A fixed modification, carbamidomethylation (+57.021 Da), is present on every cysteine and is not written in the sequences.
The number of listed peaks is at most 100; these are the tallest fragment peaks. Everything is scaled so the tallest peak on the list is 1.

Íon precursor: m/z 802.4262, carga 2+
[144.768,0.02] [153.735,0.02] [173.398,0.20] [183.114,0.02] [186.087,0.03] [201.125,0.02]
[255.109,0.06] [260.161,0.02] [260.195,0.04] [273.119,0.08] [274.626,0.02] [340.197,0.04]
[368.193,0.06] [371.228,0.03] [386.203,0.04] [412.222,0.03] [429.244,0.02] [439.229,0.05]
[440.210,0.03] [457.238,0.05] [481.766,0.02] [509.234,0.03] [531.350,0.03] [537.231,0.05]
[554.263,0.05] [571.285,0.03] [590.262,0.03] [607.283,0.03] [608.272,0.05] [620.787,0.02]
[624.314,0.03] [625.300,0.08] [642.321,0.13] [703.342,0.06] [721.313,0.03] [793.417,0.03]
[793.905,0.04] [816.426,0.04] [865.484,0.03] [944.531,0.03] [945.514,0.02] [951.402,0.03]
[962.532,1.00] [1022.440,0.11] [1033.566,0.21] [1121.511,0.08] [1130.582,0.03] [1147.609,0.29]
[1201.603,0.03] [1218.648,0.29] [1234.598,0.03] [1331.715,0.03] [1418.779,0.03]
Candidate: ANSLANAPGNYSAIIK
Certainty: 99%
Alternatives: none
Mods: none; Molecular formula: C70H114N20O23; Theoretical neutral mass: 1602.8366 Da; Backbone bonds with an ion: 9 of 15; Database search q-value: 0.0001; Source protein: Penicillin-binding protein A (pbpA, A0A0D8FUB7); Precursor neutral mass: 1602.838 Da
Assigned peaks: int SL-H2O (183.11) | b2 (186.09) | int SL (201.13) | b3-H2O (255.11) | y2 (260.20) | b3 (273.12) | b4-H2O (368.19) | b4 (386.20) | a5 (429.24) | b5-H2O (439.23) | b5-NH3 (440.21) | b5 (457.24) | y9++ (481.77) | y5 (531.35) | b6-NH3 (554.26) | b6 (571.29) | b7-H2O (624.31) | b7-NH3 (625.30) | b7 (642.32) | precursor-H2O++ (793.42) | precursor-NH3++ (793.91) | y8 (865.48) | y9-H2O (944.53) | y9-NH3 (945.51) | y9 (962.53) | y10 (1033.57) | y11-NH3 (1130.58) | y11 (1147.61) | y12 (1218.65) | y13 (1331.72) | y14 (1418.78)

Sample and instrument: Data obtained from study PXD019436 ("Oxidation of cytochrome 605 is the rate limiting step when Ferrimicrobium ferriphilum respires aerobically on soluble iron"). Sample source (organism): Ferrimicrobium acidiphilum DSM 19497. Conditions of this sample: run type: fraction series; strain: DSM 19497; material: cells; fraction: basic reverse phase fraction 09. Protease for the digest: trypsin. MS/MS on Orbitrap Fusion, fragmentation by HCD.